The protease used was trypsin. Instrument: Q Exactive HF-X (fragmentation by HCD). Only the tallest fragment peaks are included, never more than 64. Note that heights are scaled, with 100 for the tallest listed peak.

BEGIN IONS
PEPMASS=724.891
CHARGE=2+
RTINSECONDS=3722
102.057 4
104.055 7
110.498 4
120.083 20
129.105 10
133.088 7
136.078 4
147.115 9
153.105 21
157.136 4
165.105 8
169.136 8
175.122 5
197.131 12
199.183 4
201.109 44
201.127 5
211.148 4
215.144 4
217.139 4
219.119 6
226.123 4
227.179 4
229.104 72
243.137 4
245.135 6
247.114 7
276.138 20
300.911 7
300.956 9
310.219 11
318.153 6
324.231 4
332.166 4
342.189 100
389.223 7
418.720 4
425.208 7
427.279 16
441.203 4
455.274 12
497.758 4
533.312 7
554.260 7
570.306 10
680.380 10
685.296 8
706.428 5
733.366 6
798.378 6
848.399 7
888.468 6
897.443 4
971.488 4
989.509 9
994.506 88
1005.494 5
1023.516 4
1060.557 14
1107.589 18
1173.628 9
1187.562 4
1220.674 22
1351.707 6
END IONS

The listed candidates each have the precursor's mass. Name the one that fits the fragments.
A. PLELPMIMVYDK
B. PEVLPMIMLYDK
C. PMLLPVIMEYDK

Answer: C

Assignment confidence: firm
Peak assignments:
b3: 342.189
y8: 994.506
b2: 229.104
a2: 201.109
y10: 1220.674
y9: 1107.589
a4: 427.279
internal PV: 197.131
b4: 455.274
internal LPV: 310.219
y1-H2O: 129.105
internal PVIME: 570.306
y1: 147.115
internal PV-CO: 169.136
y5: 685.296
y4: 554.260
y3: 425.208
immonium M: 104.055
y11: 1351.707
internal ML: 245.135
y6: 798.378
internal PVIMEY: 733.366
immonium E: 102.057
immonium Y: 136.078
y8^2: 497.758
y7: 897.443
internal LL-CO: 199.183
internal LP: 211.148
internal ML-CO: 217.139
internal LLP: 324.231
internal LL: 227.179